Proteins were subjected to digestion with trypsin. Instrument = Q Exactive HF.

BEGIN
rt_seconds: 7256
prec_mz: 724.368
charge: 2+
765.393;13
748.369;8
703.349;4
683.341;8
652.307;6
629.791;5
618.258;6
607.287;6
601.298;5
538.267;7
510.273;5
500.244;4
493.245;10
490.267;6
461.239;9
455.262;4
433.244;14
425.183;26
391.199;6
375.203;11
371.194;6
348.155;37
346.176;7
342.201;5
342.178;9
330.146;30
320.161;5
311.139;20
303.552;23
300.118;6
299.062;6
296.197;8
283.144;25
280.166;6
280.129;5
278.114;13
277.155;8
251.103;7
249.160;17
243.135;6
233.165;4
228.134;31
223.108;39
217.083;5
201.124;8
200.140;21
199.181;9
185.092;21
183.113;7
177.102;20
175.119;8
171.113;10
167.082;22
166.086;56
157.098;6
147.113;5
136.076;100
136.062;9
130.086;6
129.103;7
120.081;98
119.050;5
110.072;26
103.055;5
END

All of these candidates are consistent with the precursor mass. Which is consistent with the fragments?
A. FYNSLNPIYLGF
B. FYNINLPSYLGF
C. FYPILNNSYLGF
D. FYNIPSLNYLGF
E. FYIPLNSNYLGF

B

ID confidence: 99%
Interpreted peaks:
  120.081 immonium F
  136.076 immonium Y
  157.098 int(PS-CO)
  166.086 y1
  167.082 int(PS-H2O)
  171.113 int(LG)
  185.092 int(PS)
  200.140 int(NI-CO)
  223.108 y2
  228.134 int(NI)
  249.160 int(YL-CO)
  251.103 int(SY)
  277.155 int(YL)
  278.114 int(YN)
  283.144 a2
  311.139 b2
  330.146 int(PSY-H2O)
  342.178 int(NIN)
  348.155 int(PSY)
  391.199 int(YNI)
  425.183 b3
  455.262 int(NINL)
  461.239 int(LPSY)
  510.273 a4
  538.267 b4
  652.307 b5
  683.341 y6
  748.369 b6-NH3
  765.393 b6